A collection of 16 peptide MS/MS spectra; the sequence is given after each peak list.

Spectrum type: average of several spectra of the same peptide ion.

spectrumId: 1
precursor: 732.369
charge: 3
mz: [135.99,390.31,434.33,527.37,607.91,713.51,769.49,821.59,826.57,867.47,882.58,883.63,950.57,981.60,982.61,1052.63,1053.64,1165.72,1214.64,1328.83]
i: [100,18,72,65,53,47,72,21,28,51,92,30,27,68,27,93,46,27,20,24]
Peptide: VQHGSNPM(+15.99)YLAVLIEHENK [90%]
PTMs: oxidation on M8
Molecular formula: C96H151N27O30S
Assignments: y3 (390.31) | y4 (527.37) | y6 (769.49) | y7 (882.58) | y8 (981.60) | y9 (1052.63) | y10 (1165.72) | y11 (1328.83) | b8 (867.47) | b8^2 (434.33) | b11 (1214.64) | b11^2 (607.91) | Imm-Y (135.99) | y7 13C (883.63) | y8 13C (982.61) | y9 13C (1053.64)

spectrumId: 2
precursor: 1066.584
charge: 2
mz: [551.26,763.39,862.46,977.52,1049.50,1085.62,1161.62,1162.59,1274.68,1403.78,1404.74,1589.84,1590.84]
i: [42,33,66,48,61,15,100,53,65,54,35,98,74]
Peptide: VVTDKGEELIADVVLFATGR [90%]
PTMs: none
Molecular formula: C95H158N24O31
Assignments: y5 (551.26) | y7 (763.39) | y8 (862.46) | y9 (977.52) | y11 (1161.62) | y12 (1274.68) | y13 (1403.78) | y15 (1589.84) | y11 13C (1162.59) | y13 13C (1404.74) | y15 13C (1590.84)

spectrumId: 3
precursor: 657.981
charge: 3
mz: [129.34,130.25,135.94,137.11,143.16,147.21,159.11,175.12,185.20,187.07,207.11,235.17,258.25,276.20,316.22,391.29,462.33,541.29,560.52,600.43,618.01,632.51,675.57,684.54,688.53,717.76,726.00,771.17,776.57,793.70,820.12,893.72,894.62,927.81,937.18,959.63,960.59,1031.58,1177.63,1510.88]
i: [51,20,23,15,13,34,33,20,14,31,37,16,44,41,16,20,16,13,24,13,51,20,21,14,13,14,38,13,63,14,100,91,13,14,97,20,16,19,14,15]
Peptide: VSFSTTDDRPYAAVADEK [99%]
PTMs: none
Molecular formula: C85H130N22O32
Assignments: y1 (147.21) | y2 (276.20) | y3 (391.29) | y4 (462.33) | y6 (632.51) | y10^2 (560.52) | y11^2 (618.01) | y12^2 (675.57) | y13^2 (726.00) | y14^2 (776.57) | y15^2 (820.12) | y16^2 (893.72) | y17^2 (937.18) | b2 (187.07) | b14 (1510.88) | y2-H2O (258.25) | b3-H2O (316.22) | a2 (159.11)

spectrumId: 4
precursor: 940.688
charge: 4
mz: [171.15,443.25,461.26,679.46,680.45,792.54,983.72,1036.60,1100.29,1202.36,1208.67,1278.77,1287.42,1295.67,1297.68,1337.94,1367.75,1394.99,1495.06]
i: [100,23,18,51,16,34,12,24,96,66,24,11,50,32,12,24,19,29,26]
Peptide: VVESEDIAENTGLGFPHTSHC(+57.02)LASGDIMISC(+57.02)LGDK [90%]
PTMs: carbamidomethylation on C21 and carbamidomethylation on C31
Molecular formula: C158H251N43O57S3
Assignments: y6 (679.46) | y7 (792.54) | y9 (1036.60) | y11 (1208.67) | y12 (1295.67) | y20^2 (1100.29) | y22^2 (1202.36) | y24^2 (1287.42) | y25^2 (1337.94) | y26^2 (1394.99) | y28^2 (1495.06) | a2 (171.15) | y6 13C (680.45)

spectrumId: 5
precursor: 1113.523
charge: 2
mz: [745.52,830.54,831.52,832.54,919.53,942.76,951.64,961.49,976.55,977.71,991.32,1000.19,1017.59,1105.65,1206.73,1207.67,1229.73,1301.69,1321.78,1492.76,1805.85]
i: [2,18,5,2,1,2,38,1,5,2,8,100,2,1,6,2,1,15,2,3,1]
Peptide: VQPPPSQGNDTEGSSASVANQR [90%]
PTMs: none
Molecular formula: C89H144N30O37
Assignments: y7 (745.52) | y8 (832.54) | y9 (919.53) | y10 (976.55) | y11 (1105.65) | y12 (1206.73) | y15 (1492.76) | y19^2 (951.64) | y20^2 (1000.19) | y19-H2O^2 (942.76) | y20-H2O^2 (991.32) | y10 13C (977.71) | y12 13C (1207.67)

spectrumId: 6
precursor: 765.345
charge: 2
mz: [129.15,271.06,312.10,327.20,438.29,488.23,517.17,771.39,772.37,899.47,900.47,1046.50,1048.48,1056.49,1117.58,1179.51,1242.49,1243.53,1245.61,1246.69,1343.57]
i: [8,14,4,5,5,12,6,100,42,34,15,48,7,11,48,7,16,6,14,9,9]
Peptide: WTDAYDLLEEM(+15.99)K [90%]
PTMs: oxidation on M11
Molecular formula: C68H100N14O24S
Assignments: y8 (1056.49) | y10 (1242.49) | y11 (1343.57) | y1-H2O (129.15) | y7-H2O^2 (438.29) | b2-NH3 (271.06) | y10 13C (1243.53)

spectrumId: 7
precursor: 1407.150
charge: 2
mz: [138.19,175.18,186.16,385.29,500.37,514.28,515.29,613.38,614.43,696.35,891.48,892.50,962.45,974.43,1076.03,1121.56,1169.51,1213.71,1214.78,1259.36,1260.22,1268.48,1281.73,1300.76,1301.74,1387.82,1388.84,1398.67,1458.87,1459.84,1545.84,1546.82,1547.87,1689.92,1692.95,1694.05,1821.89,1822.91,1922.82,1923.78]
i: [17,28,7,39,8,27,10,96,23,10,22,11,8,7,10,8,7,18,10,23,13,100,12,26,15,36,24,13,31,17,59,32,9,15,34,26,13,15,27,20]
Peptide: YDPATDEVTEFSASSC(+57.02)LTLLHSVDR [99%]
PTMs: carbamidomethylation on C16
Molecular formula: C120H185N31O45S
Assignments: y1 (175.18) | y5 (613.38) | y10 (1213.71) | y11 (1300.76) | y12 (1387.82) | y13 (1458.87) | y14 (1545.84) | y15 (1692.95) | y16 (1821.89) | y17 (1922.82) | y17^2 (962.45) | y19^2 (1076.03) | b8 (891.48) | b10 (1121.56) | b21^2 (1169.51) | y23-H2O^2 (1259.36) | b9-H2O (974.43) | b11 or y23^2 (1268.48) | y5 13C (614.43) | b8 13C (892.50) | y10 13C (1214.78) | y11 13C (1301.74) | y12 13C (1388.84) | y13 13C (1459.84) | y14 13C (1546.82) | y15 13C (1694.05) | y16 13C (1822.91) | y17 13C (1923.78)

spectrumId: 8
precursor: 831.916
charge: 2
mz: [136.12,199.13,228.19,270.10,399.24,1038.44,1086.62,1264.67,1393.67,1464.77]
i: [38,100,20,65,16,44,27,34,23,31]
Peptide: VVAENLSDEEIM(+15.99)GLK [90%]
PTMs: oxidation on M12
Molecular formula: C70H119N17O27S
Assignments: y11 (1264.67) | y12 (1393.67) | y13 (1464.77) | b2 (199.13) | b3 (270.10) | b4 (399.24) | b10 (1086.62)

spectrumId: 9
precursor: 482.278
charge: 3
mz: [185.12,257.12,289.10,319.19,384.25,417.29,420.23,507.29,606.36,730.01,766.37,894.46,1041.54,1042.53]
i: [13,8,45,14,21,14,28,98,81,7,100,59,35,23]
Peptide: VVMLLSPVVSTSGR [90%]
PTMs: none
Molecular formula: C63H113N17O19S
Assignments: y3 (319.19) | y4 (420.23) | y5 (507.29) | y6 (606.36)

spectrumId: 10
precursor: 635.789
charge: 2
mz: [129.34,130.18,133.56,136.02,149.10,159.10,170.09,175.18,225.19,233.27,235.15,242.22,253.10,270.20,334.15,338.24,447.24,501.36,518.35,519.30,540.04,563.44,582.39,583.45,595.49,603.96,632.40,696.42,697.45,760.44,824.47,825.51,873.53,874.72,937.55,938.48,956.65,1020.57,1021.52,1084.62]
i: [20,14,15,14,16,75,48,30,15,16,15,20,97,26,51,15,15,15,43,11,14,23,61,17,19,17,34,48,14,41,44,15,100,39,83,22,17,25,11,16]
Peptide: WM(+15.99)LQNPM(+15.99)YR [90%] / W(+15.99)MLQNPM(+15.99)YR [5%]
PTMs: oxidation on M2 and oxidation on M7
Molecular formula: C56H83N15O15S2
Assignments (first sequence): y1 (175.18) | y2 (338.24) | y4 (582.39) | y5 (696.42) | y6 (824.47) | y7 (937.55) | y8 (1084.62) | b2 (334.15) | b3 (447.24) | Imm-Y (136.02) | y4 13C (583.45) | y5 13C (697.45) | y6 13C (825.51) | y7 13C (938.48)

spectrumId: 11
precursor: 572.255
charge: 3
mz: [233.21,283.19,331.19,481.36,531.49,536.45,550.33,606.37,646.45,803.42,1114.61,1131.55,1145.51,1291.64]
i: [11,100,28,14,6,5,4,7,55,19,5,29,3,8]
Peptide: YFLC(+57.02)GLTGHC(+57.02)GNGMK [90%]
PTMs: carbamidomethylation on C4 and carbamidomethylation on C10
Molecular formula: C73H111N21O21S3
Assignments: y7 (803.42) | y9^2 (481.36) | y11 (1131.55) | y12 (1291.64) | y12^2 (646.45) | y11-NH3 (1114.61) | a2 (283.19)

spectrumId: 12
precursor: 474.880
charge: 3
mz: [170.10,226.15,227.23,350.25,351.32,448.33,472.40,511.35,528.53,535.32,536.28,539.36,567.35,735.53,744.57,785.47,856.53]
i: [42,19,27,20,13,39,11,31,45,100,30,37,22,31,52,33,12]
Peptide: YWC(+57.02)GAHISWDK [99%]
PTMs: carbamidomethylation on C3
Molecular formula: C66H87N17O17S
Assignments: y3 (448.33) | y4 (535.32) | y6 (785.47) | y7 (856.53) | b2 (350.25) | b4 (567.35) | y4 13C (536.28)

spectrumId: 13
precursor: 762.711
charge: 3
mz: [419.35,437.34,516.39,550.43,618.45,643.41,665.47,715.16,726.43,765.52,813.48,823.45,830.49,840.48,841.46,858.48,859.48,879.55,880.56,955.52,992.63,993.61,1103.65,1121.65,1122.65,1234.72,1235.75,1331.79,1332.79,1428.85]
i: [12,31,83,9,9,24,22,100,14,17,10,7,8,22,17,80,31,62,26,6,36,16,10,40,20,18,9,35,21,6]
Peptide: YHAN(+0.98)GVTNPPIEIDFTPPFR [95%]
PTMs: deamidation on N4
Molecular formula: C106H152N26O31
Assignments: y3 (419.35) | y4 (516.39) | y7 (879.55) | y8 (992.63) | y9 (1121.65) | y10 (1234.72) | y11 (1331.79) | y12 (1428.85) | y12^2 (715.16) | b6 (643.41) | b8 (858.48) | b9 (955.52) | y9-H2O (1103.65) | y14-H2O^2 (813.48) | b7-H2O (726.43) | b8-H2O (840.48) | a8 (830.49) | b8 13C (859.48) | y7 13C (880.56) | y9 13C (1122.65) | y10 13C (1235.75) | y11 13C (1332.79)

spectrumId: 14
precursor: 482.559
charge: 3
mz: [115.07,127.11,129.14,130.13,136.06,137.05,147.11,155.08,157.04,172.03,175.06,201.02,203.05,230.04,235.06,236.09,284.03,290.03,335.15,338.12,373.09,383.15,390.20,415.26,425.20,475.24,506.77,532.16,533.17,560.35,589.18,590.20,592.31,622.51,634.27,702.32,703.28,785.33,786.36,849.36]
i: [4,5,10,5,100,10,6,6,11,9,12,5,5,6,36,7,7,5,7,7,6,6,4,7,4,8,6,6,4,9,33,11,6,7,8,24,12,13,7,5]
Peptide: YVGNYM(+15.99)LGGHYR [99%]
PTMs: oxidation on M6
Molecular formula: C65H92N18O18S
Assignments: y1 (175.06) | y2 (338.12) | y3 (475.24) | y4 (532.16) | y5 (589.18) | y6 (702.32) | y7 (849.36) | y7^2 (425.20) | y8^2 (506.77) | y10^2 (592.31) | y1-H2O (157.04) | a2 (235.06) | Imm-Y (136.06) | y5 13C (590.20) | y6 13C (703.28)

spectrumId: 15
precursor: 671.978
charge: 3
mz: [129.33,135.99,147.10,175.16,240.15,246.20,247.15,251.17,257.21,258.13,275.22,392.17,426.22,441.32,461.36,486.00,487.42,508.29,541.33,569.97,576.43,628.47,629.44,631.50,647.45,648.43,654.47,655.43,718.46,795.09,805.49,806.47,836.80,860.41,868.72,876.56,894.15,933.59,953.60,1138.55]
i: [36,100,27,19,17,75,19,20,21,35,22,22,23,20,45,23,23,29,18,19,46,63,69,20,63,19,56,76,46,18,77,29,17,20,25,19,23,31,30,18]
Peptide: YDM(+15.99)IREEQGASAADSVQK [99%]
PTMs: oxidation on M3
Molecular formula: C82H132N24O33S
Assignments: y1 (147.10) | y2 (275.22) | y4 (461.36) | y5 (576.43) | y6 (647.45) | y7 (718.46) | y8 (805.49) | y9 (876.56) | y10 (933.59) | y15^2 (795.09) | y16^2 (868.72) | b3 (426.22) | b7 (953.60) | b8^2 (541.33) | b9 (1138.55) | b9^2 (569.97) | y2-H2O (257.21) | y6-H2O (629.44) | a2 (251.17) | y6 13C (648.43)

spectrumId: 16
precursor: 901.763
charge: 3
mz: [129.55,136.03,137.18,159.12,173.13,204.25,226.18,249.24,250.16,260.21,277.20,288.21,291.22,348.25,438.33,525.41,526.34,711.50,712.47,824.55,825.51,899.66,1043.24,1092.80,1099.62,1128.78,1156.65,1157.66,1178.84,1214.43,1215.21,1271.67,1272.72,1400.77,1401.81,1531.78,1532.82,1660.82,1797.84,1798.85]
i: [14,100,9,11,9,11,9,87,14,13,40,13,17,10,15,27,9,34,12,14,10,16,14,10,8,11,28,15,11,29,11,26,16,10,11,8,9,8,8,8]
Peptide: YLATAVTSVHEMEN(+0.98)GFQIWSFSGK [95%]
PTMs: deamidation on N14
Molecular formula: C123H179N29O38S
Assignments: y2 (204.25) | y3 (291.22) | y4 (438.33) | y5 (525.41) | y6 (711.50) | y7 (824.55) | y9 (1099.62) | y10 (1156.65) | y11 (1271.67) | y12 (1400.77) | y13 (1531.78) | y14 (1660.82) | y15 (1797.84) | y15^2 (899.66) | y18^2 (1043.24) | y19^2 (1092.80) | y21^2 (1178.84) | y22^2 (1214.43) | b2 (277.20) | b3 (348.25) | b2-NH3 (260.21) | a2 (249.24) | Imm-Y (136.03) | Imm-W (159.12) | y5 13C (526.34) | y6 13C (712.47) | y7 13C (825.51) | y10 13C (1157.66) | y11 13C (1272.72) | y12 13C (1401.81) | y13 13C (1532.82) | y15 13C (1798.85)

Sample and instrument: Organism of origin: Zea mays. The spectra were recorded with HCD fragmentation. The fragment scans are low resolution (about ±0.5 m/z).